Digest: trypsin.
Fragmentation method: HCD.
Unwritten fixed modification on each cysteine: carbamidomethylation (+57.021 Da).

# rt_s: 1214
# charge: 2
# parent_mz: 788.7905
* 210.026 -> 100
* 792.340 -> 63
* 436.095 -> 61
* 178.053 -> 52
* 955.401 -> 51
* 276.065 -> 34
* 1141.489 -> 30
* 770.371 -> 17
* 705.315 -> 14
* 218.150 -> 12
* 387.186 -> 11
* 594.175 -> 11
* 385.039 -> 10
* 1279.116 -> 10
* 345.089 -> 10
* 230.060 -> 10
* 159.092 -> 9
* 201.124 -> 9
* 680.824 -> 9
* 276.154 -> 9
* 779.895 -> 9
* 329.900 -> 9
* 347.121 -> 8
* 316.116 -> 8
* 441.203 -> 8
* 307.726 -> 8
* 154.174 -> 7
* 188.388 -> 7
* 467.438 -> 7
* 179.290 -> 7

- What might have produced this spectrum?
  CDCWYSANDEEK
Chance of being right: 0.99
Other possibilities: n/a

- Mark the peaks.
  276.15 [y(2)], 705.32 [y(6)], 792.34 [y(7)], 955.40 [y(8)], 1141.49 [y(9)], 276.07 [b(2)], 436.10 [b(3)], 387.19 [y(3)-H2O], 347.12 [int. CW], 159.09 [imm. W]

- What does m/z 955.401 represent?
  The peak at m/z 955.401 is assigned to y(8), which represents the last 8 residues (YSANDEEK), charge 1+.

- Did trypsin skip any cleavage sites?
  No, none.